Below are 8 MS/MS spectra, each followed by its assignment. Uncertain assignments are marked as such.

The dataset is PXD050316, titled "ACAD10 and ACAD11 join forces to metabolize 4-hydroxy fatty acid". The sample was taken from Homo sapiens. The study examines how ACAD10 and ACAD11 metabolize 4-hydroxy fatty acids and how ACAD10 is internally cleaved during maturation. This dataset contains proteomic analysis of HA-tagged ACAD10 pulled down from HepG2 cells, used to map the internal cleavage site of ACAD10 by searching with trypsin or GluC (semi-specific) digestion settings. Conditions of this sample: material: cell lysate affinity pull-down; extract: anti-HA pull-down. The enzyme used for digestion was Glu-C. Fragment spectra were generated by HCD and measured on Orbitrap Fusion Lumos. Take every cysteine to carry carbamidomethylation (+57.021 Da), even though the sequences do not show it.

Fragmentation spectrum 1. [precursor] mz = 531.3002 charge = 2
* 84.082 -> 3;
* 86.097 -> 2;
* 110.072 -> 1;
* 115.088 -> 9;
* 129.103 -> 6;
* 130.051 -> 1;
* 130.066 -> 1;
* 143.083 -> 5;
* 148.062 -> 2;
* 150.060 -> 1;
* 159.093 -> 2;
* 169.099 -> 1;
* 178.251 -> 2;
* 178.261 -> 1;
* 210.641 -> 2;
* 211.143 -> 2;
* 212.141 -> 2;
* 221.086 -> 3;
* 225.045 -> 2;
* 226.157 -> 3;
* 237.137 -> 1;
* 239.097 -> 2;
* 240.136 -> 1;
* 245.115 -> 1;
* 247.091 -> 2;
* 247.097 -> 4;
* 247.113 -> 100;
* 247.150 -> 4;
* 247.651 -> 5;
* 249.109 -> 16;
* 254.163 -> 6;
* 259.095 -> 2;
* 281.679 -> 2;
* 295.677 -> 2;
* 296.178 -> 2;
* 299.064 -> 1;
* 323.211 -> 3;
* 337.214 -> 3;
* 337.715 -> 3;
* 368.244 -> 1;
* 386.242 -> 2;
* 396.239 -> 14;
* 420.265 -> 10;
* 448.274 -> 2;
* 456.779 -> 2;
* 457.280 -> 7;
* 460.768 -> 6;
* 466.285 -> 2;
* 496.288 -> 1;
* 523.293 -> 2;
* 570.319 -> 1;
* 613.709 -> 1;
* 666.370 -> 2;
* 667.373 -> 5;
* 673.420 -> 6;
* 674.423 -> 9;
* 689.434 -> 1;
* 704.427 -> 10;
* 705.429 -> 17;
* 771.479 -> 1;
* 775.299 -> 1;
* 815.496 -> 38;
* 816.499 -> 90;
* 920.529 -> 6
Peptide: not identified

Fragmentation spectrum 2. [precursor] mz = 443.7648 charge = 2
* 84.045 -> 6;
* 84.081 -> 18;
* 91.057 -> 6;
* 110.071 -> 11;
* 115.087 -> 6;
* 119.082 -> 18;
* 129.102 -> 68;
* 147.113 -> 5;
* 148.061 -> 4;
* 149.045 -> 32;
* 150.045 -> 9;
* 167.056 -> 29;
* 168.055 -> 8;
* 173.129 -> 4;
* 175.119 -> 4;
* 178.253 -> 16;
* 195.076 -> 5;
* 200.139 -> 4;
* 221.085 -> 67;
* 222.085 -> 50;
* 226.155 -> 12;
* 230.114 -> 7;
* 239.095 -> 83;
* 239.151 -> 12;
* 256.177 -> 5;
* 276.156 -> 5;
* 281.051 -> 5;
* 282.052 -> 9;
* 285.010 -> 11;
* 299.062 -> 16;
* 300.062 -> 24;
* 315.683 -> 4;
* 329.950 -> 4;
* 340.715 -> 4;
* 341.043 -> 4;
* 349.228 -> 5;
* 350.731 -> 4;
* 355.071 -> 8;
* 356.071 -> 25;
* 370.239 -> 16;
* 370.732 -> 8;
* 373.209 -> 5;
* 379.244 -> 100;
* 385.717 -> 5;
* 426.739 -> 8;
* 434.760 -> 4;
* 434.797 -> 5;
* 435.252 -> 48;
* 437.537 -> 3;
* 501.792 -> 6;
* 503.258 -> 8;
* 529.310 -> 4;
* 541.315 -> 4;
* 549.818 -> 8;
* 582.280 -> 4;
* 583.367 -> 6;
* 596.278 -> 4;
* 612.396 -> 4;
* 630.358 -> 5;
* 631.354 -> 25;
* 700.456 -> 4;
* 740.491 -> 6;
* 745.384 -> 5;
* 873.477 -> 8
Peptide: VRKAQRE
Confidence in the match: tentative, 55%
Close rivals: other, tentative, 45%
Annotation:
- imm(E-H2O), 84.05
- imm(K-NH3), 84.08
- y1, 148.06
- b2-NH3, 239.15
- b2, 256.18
- b6++, 370.24
- y6-NH3++, 385.72
- p-H2O++, 434.76
- p-NH3++, 435.25
- y4, 503.26
- b5, 583.37
- y5, 631.35

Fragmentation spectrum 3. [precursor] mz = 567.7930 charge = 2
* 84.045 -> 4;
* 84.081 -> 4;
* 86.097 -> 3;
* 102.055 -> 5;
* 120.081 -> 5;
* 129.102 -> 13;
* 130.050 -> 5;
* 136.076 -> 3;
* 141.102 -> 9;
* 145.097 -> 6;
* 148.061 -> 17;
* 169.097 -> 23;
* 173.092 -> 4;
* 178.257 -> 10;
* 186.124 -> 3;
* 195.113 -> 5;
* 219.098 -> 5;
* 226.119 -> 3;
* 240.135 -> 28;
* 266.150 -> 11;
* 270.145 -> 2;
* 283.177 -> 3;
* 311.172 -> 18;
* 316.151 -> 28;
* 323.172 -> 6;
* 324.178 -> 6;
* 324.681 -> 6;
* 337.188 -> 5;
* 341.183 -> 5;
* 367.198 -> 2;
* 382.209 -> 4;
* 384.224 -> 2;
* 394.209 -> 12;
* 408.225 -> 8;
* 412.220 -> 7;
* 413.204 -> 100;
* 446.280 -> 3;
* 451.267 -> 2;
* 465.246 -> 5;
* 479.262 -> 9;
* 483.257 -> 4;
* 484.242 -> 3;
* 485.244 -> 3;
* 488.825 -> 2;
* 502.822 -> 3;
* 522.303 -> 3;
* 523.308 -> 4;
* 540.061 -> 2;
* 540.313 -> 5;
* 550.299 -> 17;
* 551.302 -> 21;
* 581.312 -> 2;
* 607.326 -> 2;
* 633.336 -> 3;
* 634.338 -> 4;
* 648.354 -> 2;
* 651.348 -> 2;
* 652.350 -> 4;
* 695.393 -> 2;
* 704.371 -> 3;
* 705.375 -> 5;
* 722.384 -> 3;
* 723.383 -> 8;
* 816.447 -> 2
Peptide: TAPAAPAAAPPAE
Confidence in the match: firm, 98%
Molecular formula: C50H79N13O17 | Error: -0.2 ppm | Share of listed intensity explained: 66% | Protein's organism: Homo sapiens
Annotation:
- imm(E-H2O), 84.05
- imm(E), 102.06
- y1-H2O, 130.05
- int. AP-CO, 141.10
- a2, 145.10
- y1, 148.06
- int. AP, 169.10
- b2, 173.09
- int. PP, 195.11
- y2, 219.10
- int. APA, 240.14
- int. APP, 266.15
- b3, 270.15
- int. APAA, 311.17
- y3, 316.15
- b4-H2O, 323.17
- int. PAAP, 337.19
- b4, 341.18
- a5, 384.22
- b5-H2O, 394.21
- int. PAAPA, 408.23
- b5, 412.22
- y4, 413.20
- int. PAAPAA, 479.26
- y5, 484.24
- b8-H2O, 633.34
- b8, 651.35
- b9-H2O, 704.37
- b9, 722.38

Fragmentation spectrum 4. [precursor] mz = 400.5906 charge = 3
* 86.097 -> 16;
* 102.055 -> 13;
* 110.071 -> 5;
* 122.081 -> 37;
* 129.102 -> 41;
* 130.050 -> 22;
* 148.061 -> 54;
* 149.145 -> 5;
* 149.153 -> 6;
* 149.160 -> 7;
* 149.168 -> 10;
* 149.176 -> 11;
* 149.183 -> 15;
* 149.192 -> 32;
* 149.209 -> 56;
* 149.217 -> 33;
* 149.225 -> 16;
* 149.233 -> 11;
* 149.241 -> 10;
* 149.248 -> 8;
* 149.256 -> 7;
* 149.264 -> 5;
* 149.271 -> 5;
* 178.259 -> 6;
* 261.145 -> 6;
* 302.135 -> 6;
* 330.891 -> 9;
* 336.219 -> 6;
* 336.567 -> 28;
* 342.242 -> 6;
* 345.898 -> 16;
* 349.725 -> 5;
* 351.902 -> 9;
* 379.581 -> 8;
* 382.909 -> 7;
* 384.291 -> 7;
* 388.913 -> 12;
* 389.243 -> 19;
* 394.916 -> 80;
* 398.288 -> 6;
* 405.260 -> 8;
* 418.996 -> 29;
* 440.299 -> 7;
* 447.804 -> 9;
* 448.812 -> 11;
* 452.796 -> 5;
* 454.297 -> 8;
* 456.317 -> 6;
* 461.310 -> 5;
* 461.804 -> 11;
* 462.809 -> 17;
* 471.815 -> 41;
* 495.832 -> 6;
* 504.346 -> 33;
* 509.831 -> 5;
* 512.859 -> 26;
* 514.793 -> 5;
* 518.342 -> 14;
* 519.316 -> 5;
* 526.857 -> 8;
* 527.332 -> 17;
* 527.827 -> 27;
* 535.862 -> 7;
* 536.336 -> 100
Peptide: KEKRRKLLE
Confidence in the match: good, 95%
Molecular formula: C52H98N18O14 | Error: -0.8 ppm | Share of listed intensity explained: 42% | Protein's organism: Homo sapiens
Annotation:
- imm(L/I), 86.10
- imm(E), 102.06
- y1-H2O, 130.05
- y1, 148.06
- y2, 261.15
- b5++, 349.73
- p-NH3+++, 394.92
- int. RKL, 398.29
- b6-NH3++, 405.26
- b7-H2O++, 461.31
- b7-NH3++, 461.80
- y7-H2O++, 462.81
- y7++, 471.82
- b8-NH3++, 518.34
- b8++, 526.86
- y8-H2O++, 527.33
- y8-NH3++, 527.83
- y8++, 536.34

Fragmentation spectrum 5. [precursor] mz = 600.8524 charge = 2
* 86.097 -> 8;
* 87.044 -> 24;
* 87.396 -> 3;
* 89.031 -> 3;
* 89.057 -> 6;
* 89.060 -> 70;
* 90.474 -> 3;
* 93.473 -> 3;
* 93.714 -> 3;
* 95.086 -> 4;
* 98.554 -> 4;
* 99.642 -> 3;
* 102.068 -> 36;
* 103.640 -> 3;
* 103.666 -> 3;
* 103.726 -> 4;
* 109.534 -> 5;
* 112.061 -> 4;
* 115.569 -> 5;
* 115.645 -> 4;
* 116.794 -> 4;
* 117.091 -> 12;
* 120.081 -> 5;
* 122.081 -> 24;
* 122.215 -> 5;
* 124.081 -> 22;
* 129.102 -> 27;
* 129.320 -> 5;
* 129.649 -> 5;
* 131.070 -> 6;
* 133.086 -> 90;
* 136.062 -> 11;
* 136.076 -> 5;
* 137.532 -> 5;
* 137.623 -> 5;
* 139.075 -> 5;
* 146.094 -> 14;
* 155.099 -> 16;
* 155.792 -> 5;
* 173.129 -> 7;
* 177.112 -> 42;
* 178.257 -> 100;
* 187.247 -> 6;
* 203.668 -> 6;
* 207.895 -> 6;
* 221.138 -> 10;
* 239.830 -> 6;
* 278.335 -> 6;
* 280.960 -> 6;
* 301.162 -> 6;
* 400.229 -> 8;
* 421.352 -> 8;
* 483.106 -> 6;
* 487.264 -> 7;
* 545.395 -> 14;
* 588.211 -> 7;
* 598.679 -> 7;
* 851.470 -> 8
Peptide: unidentified

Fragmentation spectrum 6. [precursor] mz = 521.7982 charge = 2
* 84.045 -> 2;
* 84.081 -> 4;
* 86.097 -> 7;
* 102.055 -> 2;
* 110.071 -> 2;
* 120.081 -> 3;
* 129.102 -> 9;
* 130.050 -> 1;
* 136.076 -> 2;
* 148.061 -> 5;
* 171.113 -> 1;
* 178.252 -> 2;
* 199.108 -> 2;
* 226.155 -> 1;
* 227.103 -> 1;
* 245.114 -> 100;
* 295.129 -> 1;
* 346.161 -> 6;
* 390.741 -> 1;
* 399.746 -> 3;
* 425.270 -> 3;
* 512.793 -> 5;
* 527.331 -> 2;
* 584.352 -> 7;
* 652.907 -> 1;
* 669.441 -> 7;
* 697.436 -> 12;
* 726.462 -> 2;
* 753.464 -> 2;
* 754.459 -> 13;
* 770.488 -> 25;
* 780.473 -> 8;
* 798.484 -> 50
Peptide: RISGLGLTPE
Confidence in the match: firm, 98%
Molecular formula: C45H79N13O15 | Error: -0.0 ppm | Share of listed intensity explained: 85% | Protein's organism: Homo sapiens
Annotation:
- imm(E-H2O), 84.05
- imm(L/I), 86.10
- imm(E), 102.06
- y1-H2O, 130.05
- y1, 148.06
- int. GL, 171.11
- int. TP, 199.11
- y2-H2O, 227.10
- y2, 245.11
- y3, 346.16
- b8-H2O++, 390.74
- b8++, 399.75
- p-H2O++, 512.79
- b5, 527.33
- b6, 584.35
- a7, 669.44
- b7, 697.44
- a8, 770.49
- b8-H2O, 780.47
- b8, 798.48

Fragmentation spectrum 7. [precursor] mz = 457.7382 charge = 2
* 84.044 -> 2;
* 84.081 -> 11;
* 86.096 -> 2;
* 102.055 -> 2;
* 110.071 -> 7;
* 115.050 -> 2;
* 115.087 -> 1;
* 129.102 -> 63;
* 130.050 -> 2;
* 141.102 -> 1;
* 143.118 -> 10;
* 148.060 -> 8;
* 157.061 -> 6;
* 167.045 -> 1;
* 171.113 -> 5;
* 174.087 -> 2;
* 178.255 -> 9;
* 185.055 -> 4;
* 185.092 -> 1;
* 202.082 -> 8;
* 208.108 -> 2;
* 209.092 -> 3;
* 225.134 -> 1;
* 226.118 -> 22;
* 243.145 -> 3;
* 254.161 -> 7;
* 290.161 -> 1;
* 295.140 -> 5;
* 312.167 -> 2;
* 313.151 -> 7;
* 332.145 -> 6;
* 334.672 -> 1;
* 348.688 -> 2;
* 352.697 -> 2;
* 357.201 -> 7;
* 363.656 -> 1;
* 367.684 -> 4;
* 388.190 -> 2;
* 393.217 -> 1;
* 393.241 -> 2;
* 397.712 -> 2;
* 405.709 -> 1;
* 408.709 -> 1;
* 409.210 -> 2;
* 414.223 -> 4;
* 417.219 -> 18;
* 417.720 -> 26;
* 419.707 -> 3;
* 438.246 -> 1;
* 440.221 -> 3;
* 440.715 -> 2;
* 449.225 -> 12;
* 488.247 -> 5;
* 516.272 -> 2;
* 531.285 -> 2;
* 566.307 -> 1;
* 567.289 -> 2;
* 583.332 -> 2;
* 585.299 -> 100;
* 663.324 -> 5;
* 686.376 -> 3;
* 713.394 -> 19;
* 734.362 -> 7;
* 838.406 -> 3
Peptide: SNKPRPSE
Confidence in the match: firm, 98%
Molecular formula: C37H63N13O14 | Error: +0.1 ppm | Share of listed intensity explained: 49% | Protein's organism: Homo sapiens
Annotation:
- imm(E-H2O), 84.04
- imm(K-NH3), 84.08
- imm(E), 102.06
- y1-H2O, 130.05
- y1, 148.06
- a2, 174.09
- b2-NH3, 185.06
- int. PS, 185.09
- b2, 202.08
- int. NK, 243.15
- int. PR, 254.16
- b3-H2O, 312.17
- b3-NH3, 313.15
- y3, 332.15
- y6-NH3++, 348.69
- y6++, 357.20
- y7-NH3++, 405.71
- y7++, 414.22
- int. PRPS, 438.25
- p-NH3++, 449.23
- y4, 488.25
- b5-NH3, 566.31
- y5-H2O, 567.29
- b5, 583.33
- y5, 585.30
- y6, 713.39

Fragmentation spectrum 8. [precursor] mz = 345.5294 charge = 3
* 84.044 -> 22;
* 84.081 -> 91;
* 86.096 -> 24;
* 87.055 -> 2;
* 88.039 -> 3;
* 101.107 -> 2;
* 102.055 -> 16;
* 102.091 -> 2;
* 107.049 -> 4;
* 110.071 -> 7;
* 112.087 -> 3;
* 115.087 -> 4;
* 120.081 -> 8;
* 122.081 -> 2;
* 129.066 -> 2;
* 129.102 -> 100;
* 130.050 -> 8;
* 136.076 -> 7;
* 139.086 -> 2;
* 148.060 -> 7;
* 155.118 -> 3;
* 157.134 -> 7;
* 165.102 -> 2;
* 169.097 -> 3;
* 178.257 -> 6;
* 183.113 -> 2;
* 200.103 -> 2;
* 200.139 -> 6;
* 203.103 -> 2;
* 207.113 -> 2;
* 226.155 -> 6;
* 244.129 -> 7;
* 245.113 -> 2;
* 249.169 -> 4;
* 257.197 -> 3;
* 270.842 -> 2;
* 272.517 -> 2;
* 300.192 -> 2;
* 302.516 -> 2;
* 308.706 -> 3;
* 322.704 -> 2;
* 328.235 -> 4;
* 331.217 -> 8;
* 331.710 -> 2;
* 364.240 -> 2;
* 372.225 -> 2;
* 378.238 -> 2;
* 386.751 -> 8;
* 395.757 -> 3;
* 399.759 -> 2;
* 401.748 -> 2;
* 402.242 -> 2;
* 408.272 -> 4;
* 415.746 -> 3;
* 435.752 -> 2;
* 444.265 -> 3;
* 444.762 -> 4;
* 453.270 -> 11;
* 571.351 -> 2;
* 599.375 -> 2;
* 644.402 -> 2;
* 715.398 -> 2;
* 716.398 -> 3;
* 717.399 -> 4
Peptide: ALRRFKDE
Confidence in the match: fair, 70%
Close rivals: other, speculative, 30%
Annotation:
- imm(E-H2O), 84.04
- imm(K-NH3), 84.08
- imm(L/I), 86.10
- imm(D), 88.04
- imm(K), 101.11
- imm(E), 102.06
- imm(R-NH3), 112.09
- imm(F), 120.08
- y1-H2O, 130.05
- y1, 148.06
- a2, 157.13
- b4++, 249.17
- b5++, 322.70
- b6-NH3++, 378.24
- b6++, 386.75
- b7-NH3++, 435.75
- b7++, 444.27
- b5, 644.40